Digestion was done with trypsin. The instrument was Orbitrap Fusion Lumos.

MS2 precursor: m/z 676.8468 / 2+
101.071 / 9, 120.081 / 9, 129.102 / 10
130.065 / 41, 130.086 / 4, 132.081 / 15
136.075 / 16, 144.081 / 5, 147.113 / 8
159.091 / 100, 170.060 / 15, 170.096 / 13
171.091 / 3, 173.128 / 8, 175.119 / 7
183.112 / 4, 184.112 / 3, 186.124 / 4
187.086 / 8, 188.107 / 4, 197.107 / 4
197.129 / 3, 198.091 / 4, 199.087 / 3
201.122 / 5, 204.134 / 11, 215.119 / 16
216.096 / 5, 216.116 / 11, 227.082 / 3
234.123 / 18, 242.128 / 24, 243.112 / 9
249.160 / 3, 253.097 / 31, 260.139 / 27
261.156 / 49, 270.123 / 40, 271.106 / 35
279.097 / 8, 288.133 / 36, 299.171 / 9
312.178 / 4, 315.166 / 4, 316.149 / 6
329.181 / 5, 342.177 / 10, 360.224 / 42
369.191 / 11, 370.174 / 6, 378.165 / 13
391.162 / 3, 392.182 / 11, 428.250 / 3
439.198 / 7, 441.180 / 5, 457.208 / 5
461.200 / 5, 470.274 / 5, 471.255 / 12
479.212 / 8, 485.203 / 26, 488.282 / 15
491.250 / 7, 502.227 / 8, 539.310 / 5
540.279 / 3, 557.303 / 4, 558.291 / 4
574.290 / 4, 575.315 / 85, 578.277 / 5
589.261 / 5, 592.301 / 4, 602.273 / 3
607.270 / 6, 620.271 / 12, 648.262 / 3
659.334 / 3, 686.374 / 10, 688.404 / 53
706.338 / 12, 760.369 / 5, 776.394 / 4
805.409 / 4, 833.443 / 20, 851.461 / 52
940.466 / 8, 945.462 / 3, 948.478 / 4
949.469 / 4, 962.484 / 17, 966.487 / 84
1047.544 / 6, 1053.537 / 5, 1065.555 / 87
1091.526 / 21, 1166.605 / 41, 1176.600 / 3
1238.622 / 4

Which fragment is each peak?
147.11: y1 +K, 204.13: y2 +G, 261.16: y3 +G, 360.22: y4 +V, 488.28: y5 +Q, 575.32: y6 +S, 688.40: y7 +L, 851.46: y8 +Y, 966.49: y9 +D, 1065.56: y10 +V, 1166.61: y11 +T, 288.13: b2 +WT, 502.23: b4 +VD, 129.10: y1-H2O, 130.09: y1-NH3, 186.12: y2-H2O, 471.26: y5-NH3, 557.30: y6-H2O, 558.29: y6-NH3, 833.44: y8-H2O, 948.48: y9-H2O, 949.47: y9-NH3, 1047.54: y10-H2O, 270.12: b2-H2O, 369.19: b3-H2O, 760.37: b6-H2O, 260.14: a2, 173.13: int(TV-CO), 183.11: int(TV-H2O), 201.12: int(TV), 216.10: int(SQ), 279.10: int(DY), 315.17: int(SQV), 316.15: int(TVD), 329.18: int(LSQ), 342.18: int(QVGG), 378.17: int(VDY), 392.18: int(DYL), 428.25: int(LSQV), 479.21: int(TVDY), 491.25: int(VDYL), 101.07: imm. Q, 136.08: imm. Y, 159.09: imm. W

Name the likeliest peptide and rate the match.
WTVDYLSQVGGK
Confidence in the match: almost certain

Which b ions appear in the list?
b2 and b4.

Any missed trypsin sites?
Zero.

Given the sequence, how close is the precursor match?
From the calculated m/z, 676.8459, an error of +1.4 ppm follows.